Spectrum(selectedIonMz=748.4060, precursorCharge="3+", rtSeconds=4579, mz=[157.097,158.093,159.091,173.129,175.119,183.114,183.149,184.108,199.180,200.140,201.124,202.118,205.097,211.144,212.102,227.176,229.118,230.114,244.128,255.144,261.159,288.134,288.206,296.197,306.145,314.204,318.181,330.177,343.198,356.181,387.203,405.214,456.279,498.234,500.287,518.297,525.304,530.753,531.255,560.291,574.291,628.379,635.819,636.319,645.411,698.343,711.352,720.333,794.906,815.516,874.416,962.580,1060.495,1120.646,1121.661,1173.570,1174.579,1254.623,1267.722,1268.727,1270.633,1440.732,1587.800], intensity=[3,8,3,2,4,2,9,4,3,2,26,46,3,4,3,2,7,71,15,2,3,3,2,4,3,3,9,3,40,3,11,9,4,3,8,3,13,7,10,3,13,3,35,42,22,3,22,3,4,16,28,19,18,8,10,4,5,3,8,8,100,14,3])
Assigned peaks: 158.093 (y1-17) | 159.091 (W immonium) | 173.129 (LS-28 internal) | 175.119 (y1) | 183.114 (LS-18 internal) | 183.149 (IP-28 internal) | 199.180 (LL-28 internal) | 201.124 (LS internal) | 202.118 (a2) | 205.097 (FG internal) | 211.144 (IP internal) | 212.102 (b2-18) | 227.176 (LL internal) | 230.114 (b2) | 255.144 (y2-17) | 261.159 (LF internal) | 296.197 (LLS-18 internal) | 314.204 (LLS internal) | 318.181 (LFG internal) | 343.198 (b3) | 356.181 (y6^2) | 405.214 (SLFG internal) | 456.279 (b4) | 525.304 (b5-18) | 530.753 (y8^2) | 574.291 (y5) | 635.819 (y10^2) | 636.319 (y10^2 iso1) | 711.352 (y6) | 874.416 (y7) | 1060.495 (y8) | 1173.570 (y9) | 1174.579 (y9 iso1) | 1270.633 (y10) | 1440.732 (y12) | 1587.800 (y13)
Proposed peptide: [+57.0215]-TALLSLFGIPLWYHSQSPR [moderate]
Observed mass: 2242.196 Da

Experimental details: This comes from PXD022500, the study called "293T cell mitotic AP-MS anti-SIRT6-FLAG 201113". The sample was prepared from Homo sapiens. Recorded for this sample: strain: HEK293T; material: cells; treatment: paclitaxel (mitotic arrest); time: mitosis; medium: DMEM with 10% fetal bovine serum; extract: anti-FLAG immunoprecipitation, in-gel digest. The digesting enzyme was trypsin. Mass spectrometer: Q Exactive HF. Fragmentation method: HCD.